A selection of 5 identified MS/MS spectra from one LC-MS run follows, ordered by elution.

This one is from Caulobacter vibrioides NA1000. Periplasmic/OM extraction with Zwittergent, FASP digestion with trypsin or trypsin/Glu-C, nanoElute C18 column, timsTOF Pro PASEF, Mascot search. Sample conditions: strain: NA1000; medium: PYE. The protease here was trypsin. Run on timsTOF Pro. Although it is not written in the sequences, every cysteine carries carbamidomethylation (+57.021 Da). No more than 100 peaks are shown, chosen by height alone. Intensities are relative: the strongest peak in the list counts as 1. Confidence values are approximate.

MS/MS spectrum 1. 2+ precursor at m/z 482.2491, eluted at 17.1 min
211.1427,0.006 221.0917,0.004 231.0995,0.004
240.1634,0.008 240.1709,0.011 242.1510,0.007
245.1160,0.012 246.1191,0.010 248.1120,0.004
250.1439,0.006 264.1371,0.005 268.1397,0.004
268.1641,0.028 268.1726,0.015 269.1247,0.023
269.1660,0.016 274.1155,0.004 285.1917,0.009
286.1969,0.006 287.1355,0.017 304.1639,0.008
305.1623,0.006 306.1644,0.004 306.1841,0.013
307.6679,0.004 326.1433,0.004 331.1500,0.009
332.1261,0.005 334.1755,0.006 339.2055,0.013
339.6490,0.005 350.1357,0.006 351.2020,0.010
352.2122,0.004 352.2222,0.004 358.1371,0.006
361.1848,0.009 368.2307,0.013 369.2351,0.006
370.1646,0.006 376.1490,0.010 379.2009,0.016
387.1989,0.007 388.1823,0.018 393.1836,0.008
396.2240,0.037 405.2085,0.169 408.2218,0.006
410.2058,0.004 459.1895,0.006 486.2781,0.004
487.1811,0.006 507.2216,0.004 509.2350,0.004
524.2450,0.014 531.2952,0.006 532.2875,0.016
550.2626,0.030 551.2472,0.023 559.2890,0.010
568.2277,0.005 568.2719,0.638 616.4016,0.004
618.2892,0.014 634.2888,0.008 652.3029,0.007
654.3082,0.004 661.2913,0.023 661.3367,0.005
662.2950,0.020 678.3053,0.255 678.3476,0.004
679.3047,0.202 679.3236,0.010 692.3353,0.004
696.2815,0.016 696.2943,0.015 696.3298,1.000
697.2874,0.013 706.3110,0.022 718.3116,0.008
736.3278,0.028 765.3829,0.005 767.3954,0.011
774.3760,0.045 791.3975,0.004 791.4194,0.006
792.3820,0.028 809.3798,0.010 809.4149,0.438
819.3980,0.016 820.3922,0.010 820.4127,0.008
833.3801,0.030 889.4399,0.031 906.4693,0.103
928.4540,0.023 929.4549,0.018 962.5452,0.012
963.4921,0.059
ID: GPIQYTER
Assignment confidence: 99%
Lower-ranked matches: none
Peaks accounted for: 304.16 -> y2+ | 405.21 -> y3+ | 568.27 -> y4+ | 696.33 -> y5+ | 809.41 -> y6+ | 906.47 -> y7+ | 268.16 -> b3+ | 396.22 -> b4+ | 559.29 -> b5+ | 287.14 -> y2-NH3+ | 387.20 -> y3-H2O+ | 388.18 -> y3-NH3+ | 550.26 -> y4-H2O+ | 551.25 -> y4-NH3+ | 791.40 -> y6-H2O+ | 792.38 -> y6-NH3+ | 889.44 -> y7-NH3+ | 379.20 -> b4-NH3+ | 240.17 -> a3+ | 368.23 -> a4+ | 531.30 -> a5+ | 963.49 -> precursor+ | 211.14 -> internal PI | 231.10 -> internal TE | 242.15 -> internal IQ | 369.24 -> a4+ 13C

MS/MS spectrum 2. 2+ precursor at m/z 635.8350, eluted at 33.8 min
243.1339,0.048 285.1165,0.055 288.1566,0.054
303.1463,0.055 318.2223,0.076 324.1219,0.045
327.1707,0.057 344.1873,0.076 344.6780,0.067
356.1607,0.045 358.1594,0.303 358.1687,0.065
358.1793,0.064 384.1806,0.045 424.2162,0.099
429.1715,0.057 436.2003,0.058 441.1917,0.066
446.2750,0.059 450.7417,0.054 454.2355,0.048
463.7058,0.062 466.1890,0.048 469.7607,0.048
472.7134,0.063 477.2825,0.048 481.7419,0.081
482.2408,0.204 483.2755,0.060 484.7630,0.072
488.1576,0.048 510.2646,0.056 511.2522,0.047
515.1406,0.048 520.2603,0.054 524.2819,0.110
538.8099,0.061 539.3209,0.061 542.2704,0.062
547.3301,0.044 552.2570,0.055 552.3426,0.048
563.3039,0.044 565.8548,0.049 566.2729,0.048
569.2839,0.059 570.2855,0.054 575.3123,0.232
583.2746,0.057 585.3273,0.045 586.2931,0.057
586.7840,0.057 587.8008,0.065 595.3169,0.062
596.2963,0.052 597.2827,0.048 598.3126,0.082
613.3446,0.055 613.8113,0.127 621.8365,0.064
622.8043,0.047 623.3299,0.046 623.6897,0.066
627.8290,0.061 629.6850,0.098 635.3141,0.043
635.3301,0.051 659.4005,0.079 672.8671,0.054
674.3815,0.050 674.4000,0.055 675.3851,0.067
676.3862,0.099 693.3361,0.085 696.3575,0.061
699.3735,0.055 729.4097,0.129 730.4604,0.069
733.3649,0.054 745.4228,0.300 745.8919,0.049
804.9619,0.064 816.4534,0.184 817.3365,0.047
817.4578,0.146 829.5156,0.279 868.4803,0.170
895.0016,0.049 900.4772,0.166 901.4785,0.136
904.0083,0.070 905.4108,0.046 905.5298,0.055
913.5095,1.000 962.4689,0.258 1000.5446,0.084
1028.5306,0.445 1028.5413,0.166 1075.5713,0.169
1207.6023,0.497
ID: LEDPAAVESALR
Assignment confidence: 99%
Lower-ranked matches: none
Peaks accounted for: 446.28 -> y4+ | 575.31 -> y5+ | 674.38 -> y6+ | 745.42 -> y7+ | 816.45 -> y8+ | 913.51 -> y9+ | 1028.54 -> y10+ | 243.13 -> b2+ | 358.16 -> b3+ | 597.28 -> b6+ | 696.36 -> b7+ | 817.46 -> y8+ 13C

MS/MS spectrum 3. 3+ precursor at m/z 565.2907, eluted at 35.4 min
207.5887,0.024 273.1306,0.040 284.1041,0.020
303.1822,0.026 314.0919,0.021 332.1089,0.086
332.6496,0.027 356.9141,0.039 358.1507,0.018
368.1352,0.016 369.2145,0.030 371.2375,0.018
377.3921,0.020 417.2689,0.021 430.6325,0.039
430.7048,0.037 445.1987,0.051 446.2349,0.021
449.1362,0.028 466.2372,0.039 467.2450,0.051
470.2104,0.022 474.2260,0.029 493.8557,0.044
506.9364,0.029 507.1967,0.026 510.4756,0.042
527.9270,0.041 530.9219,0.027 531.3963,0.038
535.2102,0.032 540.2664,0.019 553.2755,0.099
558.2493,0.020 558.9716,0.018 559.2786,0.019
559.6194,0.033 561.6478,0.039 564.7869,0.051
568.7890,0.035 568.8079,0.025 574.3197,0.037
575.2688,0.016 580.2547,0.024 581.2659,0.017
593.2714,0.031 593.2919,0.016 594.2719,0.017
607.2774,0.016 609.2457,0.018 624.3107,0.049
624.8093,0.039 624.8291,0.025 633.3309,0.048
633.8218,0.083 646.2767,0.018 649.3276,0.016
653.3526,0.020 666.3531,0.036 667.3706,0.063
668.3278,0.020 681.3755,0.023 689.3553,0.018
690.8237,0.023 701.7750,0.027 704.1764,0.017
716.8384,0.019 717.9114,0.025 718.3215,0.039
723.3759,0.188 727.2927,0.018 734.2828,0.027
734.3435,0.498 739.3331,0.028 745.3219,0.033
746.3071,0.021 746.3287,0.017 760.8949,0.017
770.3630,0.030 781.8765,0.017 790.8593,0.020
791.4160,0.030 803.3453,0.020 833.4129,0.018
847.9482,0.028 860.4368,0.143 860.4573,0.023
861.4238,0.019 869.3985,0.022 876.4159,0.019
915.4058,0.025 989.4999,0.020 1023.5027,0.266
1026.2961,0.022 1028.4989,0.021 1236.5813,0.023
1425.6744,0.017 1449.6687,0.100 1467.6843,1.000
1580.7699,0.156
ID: IISDEIYHGLSYAGR
Assignment confidence: 99%
Lower-ranked matches: none
Peaks accounted for: 303.18 -> y3+ | 466.24 -> y4+ | 553.28 -> y5+ | 666.35 -> y6+ | 723.38 -> y7+ | 860.44 -> y8+ | 1023.50 -> y9+ | 568.79 -> y10++ | 690.82 -> y12++ | 1467.68 -> y13+ | 734.34 -> y13++ | 1580.77 -> y14+ | 1028.50 -> b9+ | 649.33 -> y6-NH3+ | 624.31 -> y11-H2O++ | 1449.67 -> y13-H2O+ | 781.88 -> y14-H2O++ | 540.27 -> b5-H2O+ | 653.35 -> b6-H2O+ | 559.28 -> precursor-H2O+++ | 559.62 -> precursor-NH3+++ | 332.11 -> internal SDE | 358.15 -> internal YHG | 624.81 -> y11-H2O++ 13C

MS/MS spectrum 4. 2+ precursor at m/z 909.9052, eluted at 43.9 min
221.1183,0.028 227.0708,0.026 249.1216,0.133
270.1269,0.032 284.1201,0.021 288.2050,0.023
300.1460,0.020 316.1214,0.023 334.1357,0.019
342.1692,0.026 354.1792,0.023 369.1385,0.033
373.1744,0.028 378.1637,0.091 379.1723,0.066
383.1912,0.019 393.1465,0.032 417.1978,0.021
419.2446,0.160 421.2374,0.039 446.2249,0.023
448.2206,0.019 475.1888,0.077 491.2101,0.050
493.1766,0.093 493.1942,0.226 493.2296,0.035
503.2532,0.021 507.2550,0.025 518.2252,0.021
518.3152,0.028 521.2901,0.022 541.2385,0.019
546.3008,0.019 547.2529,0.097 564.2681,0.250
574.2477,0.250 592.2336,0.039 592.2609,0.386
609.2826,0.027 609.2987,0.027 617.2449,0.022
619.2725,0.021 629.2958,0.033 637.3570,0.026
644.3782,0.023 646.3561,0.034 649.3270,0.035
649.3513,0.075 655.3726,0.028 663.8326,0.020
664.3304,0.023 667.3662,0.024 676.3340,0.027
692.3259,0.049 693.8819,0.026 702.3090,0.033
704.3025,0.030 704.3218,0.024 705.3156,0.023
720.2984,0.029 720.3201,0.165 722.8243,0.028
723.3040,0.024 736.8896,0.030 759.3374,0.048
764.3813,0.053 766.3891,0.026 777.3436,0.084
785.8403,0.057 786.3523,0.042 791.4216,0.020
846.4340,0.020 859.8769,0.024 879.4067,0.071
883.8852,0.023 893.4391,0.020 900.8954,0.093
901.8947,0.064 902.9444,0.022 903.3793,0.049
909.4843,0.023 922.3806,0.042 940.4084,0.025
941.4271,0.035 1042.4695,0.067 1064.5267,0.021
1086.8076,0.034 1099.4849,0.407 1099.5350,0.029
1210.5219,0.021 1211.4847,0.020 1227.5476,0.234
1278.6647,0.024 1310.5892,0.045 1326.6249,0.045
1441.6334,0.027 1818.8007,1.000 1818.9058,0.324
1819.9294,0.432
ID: TFEDVQGYDDMVMLR
Assignment confidence: 99%
Lower-ranked matches: none
Peaks accounted for: 288.21 -> y2+ | 419.24 -> y3+ | 518.32 -> y4+ | 649.35 -> y5+ | 764.38 -> y6+ | 879.41 -> y7+ | 1042.47 -> y8+ | 1099.48 -> y9+ | 1227.55 -> y10+ | 1326.62 -> y11+ | 1441.63 -> y12+ | 785.84 -> y13++ | 249.12 -> b2+ | 378.16 -> b3+ | 493.19 -> b4+ | 592.26 -> b5+ | 720.32 -> b6+ | 777.34 -> b7+ | 940.41 -> b8+ | 541.24 -> y9-H2O++ | 1210.52 -> y10-NH3+ | 475.19 -> b4-H2O+ | 574.25 -> b5-H2O+ | 702.31 -> b6-H2O+ | 759.34 -> b7-H2O+ | 922.38 -> b8-H2O+ | 564.27 -> a5+ | 692.33 -> a6+ | 900.90 -> precursor-H2O++ | 1818.80 -> precursor+ | 448.22 -> internal VQGY | 491.21 -> internal FEDV

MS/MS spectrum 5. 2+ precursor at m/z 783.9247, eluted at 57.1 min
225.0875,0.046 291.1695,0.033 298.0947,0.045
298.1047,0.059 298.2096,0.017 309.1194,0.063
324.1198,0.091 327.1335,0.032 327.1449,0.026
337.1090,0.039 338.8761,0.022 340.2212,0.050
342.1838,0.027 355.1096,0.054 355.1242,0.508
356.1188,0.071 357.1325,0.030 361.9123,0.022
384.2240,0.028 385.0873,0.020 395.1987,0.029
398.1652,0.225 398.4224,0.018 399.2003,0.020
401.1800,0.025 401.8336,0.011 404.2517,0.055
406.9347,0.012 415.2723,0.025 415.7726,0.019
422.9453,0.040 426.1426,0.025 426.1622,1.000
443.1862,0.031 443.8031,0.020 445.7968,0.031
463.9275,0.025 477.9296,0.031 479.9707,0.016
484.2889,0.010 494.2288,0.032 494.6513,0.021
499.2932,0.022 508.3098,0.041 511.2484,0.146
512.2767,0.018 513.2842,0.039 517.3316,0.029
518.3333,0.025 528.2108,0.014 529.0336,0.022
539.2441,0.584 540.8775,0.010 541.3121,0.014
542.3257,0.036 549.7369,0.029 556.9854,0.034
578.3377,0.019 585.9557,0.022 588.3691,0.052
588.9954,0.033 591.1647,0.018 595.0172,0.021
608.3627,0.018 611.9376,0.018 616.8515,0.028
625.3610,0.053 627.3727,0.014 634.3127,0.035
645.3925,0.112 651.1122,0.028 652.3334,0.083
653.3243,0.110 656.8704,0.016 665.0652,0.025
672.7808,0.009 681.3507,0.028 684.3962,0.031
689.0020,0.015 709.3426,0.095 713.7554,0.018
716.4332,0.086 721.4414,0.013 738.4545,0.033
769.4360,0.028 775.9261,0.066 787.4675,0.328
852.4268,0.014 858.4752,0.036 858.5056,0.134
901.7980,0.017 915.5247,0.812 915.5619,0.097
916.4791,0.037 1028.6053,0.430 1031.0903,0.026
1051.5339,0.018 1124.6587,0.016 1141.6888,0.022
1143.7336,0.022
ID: [-17.0265]-QEGGALIGAAAGALLGSK
Assignment confidence: 99%
Lower-ranked matches: none
Peaks accounted for: 291.17 -> y3+ | 404.25 -> y4+ | 517.33 -> y5+ | 588.37 -> y6+ | 645.39 -> y7+ | 716.43 -> y8+ | 787.47 -> y9+ | 858.51 -> y10+ | 915.52 -> y11+ | 1028.61 -> y12+ | 1141.69 -> y13+ | 298.10 -> b3+ | 355.12 -> b4+ | 426.16 -> b5+ | 539.24 -> b6+ | 652.33 -> b7+ | 709.34 -> b8+ | 627.37 -> y7-H2O+ | 1124.66 -> y13-NH3+ | 337.11 -> b4-H2O+ | 634.31 -> b7-H2O+ | 398.17 -> a5+ | 511.25 -> a6+ | 298.21 -> internal ALI